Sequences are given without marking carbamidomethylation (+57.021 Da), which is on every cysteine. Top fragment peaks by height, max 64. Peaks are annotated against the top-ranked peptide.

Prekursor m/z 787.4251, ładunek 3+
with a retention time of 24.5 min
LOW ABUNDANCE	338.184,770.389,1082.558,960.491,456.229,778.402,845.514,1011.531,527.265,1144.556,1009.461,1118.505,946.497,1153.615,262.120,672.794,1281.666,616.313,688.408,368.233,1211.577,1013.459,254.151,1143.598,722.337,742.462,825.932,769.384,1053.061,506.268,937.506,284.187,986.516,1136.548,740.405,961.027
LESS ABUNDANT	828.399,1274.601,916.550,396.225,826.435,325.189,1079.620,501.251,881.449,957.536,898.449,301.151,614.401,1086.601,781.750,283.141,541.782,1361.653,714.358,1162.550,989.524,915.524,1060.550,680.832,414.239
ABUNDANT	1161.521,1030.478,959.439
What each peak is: [(845.514, "y7"), (916.550, "y8 +A"), (1079.620, "y9 +Y"), (1053.061, "y19++"), (898.449, "b9"), (1011.531, "b10 +L"), (506.268, "b10++"), (1082.558, "b11 +A"), (541.782, "b11++"), (1153.615, "b12 +A"), (1281.666, "b13 +Q"), (986.516, "b19++"), (714.358, "b14-NH3++"), (781.750, "precursor-NH3+++")]
Top hit: AAIQAGRDDLAAQYASKLQIEK (90%)
Modified residues: none
Calculated mass: 2359.2496 Da
Cleavages seen: 9 of 21
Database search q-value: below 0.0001
Neutral mass: 2359.253 Da
Residues the ladder does not order: A1-I3, Q4-D9, S16-Q19, I20-K22
Probable second peptide in the scan: AAASLMAMNNVYYR, charge 2, m/z 787.88; its peaks: b4 301.151, y2 338.184, b5 414.239, y3 501.251, b7 616.313, y8 1030.478, y9 1161.521

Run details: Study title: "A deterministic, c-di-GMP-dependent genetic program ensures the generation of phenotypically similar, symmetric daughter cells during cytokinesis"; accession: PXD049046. The sample under study is from Myxococcus xanthus. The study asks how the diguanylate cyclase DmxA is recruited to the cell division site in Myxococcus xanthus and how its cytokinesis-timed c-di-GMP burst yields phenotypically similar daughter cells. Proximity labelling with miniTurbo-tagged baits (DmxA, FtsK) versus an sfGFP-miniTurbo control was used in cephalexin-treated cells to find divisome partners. Sample conditions: material: cells; treatment: biotin 100 µM and cephalexin 35 µg/ml; time: 4 h; medium: 1% CTT liquid medium; extract: streptavidin enrichment of biotinylated proteins, on-bead tryptic digest. The digestion used trypsin. Setup: Orbitrap Exploris 480, HCD.